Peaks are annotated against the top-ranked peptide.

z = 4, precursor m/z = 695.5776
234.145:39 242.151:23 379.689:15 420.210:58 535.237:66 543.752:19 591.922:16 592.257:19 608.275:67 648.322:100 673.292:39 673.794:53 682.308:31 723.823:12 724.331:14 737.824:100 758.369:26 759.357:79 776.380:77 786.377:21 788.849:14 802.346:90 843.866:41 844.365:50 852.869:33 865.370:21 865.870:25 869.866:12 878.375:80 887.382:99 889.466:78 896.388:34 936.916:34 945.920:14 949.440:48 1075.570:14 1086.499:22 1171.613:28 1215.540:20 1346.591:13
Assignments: y6 = 648.322 | b12 2+ = 737.824 | b15-H2O 2+ = 887.382 | b13 2+ = 802.346 | y7-NH3 = 759.357 | y8 = 889.466 | y7 = 776.380 | b10 2+ = 608.275 | y5 = 535.237 | y4 = 420.210 | b11 2+ = 673.794 | b14-H2O 2+ 13C = 844.365 | b8 = 949.440 | b14-H2O 2+ = 843.866 | y2 = 234.145 | b6 = 673.292 | b16-H2O 2+ = 936.916 | b15 2+ = 896.388 | b14 2+ = 852.869 | y7-H2O = 758.369 | IQ internal = 242.151 | b9 = 1086.499 | b7 = 786.377 | b10 = 1215.540 | b9 2+ = 543.752 | y7-H2O 2+ = 379.689 | y10 = 1075.570 | b16 2+ = 945.920 | b11 = 1346.591
Candidate sequences:
#1 TREGNDLYHEMQETSVIQLDGESK - 99%
Modified residues: none | Formula: C115H183N33O45S | Share of listed intensity explained: 84% | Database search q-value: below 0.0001 | Protein's organism: Gibberella zeae

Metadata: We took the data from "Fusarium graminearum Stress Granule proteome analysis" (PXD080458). This one is from Fusarium graminearum. Sample conditions: extract: stress granule-enriched fraction. Cleavage enzyme: trypsin. The instrument used was Q Exactive.